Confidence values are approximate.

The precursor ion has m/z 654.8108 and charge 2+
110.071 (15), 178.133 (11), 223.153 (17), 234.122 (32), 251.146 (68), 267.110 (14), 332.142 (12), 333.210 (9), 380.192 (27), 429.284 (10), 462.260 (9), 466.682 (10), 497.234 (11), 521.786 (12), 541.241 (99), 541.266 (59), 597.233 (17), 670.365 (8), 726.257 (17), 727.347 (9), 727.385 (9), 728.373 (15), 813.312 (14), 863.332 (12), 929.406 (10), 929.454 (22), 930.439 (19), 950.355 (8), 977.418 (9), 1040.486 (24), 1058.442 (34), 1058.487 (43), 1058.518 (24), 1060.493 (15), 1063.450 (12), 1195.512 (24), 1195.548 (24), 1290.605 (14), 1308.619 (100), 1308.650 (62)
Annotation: y3 = 333.210 | y4 = 462.260 | y6 = 727.385 | y8 = 929.454 | y9 = 1058.487 | y10 = 1195.548 | b2 = 251.146 | b3 = 380.192 | b9 = 1063.450 | y9-H2O = 1040.486 | a2 = 223.153 | imm(H) = 110.071
Candidate: LHESDH[+57.0215]AESVK
ID confidence: 55%
Alternative assignments: LHESD[+57.0215]HAESVK (5%)
Too few site-determining ions to place the modification firmly.
Measured neutral mass: 1307.607 Da

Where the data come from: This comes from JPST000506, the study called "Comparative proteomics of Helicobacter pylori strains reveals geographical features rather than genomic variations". The digestion used trypsin.